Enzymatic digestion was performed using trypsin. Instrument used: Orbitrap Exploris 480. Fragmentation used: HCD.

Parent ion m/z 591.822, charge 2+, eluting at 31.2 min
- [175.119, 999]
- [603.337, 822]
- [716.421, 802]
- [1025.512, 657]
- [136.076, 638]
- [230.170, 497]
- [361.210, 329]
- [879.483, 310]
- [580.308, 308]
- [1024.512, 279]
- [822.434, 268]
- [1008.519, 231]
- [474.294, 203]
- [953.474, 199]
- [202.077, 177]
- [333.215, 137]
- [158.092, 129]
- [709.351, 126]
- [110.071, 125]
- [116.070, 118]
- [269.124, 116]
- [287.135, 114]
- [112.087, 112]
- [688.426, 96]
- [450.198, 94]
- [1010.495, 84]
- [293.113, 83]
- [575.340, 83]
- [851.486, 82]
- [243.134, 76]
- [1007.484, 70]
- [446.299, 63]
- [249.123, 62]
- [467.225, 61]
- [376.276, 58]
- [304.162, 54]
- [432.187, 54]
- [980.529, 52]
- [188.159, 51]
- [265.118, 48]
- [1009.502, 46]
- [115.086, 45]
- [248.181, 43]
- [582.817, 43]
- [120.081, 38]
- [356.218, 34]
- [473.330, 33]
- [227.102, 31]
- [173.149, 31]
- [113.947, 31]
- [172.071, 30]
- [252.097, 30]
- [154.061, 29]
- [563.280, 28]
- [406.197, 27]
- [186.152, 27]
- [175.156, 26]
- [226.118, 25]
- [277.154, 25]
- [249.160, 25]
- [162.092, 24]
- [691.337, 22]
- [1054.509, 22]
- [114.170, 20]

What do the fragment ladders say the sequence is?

With a charge of 2+, the precursor at m/z 591.822 amounts to 1181.629 Da as a neutral molecule.

From a start of water plus a proton (19.018), the y ions read from the C-terminal end:
y1 175.119: +156.101 = R
y2 304.162: +129.043 = E
y3 467.225: +163.063 = Y
y4 580.308: +113.083 = L/I
y5 709.351: +129.043 = E
y6 822.434: +113.083 = L/I
MH+ minus the last y ion: 360.20 = M with the terminal +229.16

b ladder as read from the N-terminus, with a proton (1.007) as the base:
b1 361.210: +360.203 = M with the terminal +229.16
b2 474.294: +113.084 = L/I
b3 603.337: +129.043 = E
b4 716.421: +113.084 = L/I
b5 879.483: +163.062 = Y
b6 1008.519: +129.036 = E
Step from the final b ion to the whole peptide (MH+ - H2O): 156.11 = R

(+229.16)-MIELYER is the matched peptide, and its calculated mass is 1181.632 Da. Caveat: nothing in these steps tells L from I.

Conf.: 99%
Peak identities: 175.119 = y1, 304.162 = y2, 467.225 = y3, 580.308 = y4, 709.351 = y5, 822.434 = y6, 361.210 = b1, 474.294 = b2, 603.337 = b3, 716.421 = b4, 879.483 = b5, 1008.519 = b6, 158.092 = y1-NH3, 287.135 = y2-NH3, 450.198 = y3-NH3, 563.280 = y4-NH3, 691.337 = y5-H2O, 333.215 = a1, 446.299 = a2, 575.340 = a3, 688.426 = a4, 851.486 = a5, 980.529 = a6, 582.817 = parent-H2O²⁺, 243.134 = internal IE, 249.160 = internal LY-CO, 265.118 = internal YE-CO, 277.154 = internal LY, 293.113 = internal YE, 356.218 = internal IEL, 406.197 = internal ELY, 112.087 = immonium R-NH3, 136.076 = immonium Y, 230.170 = intact tag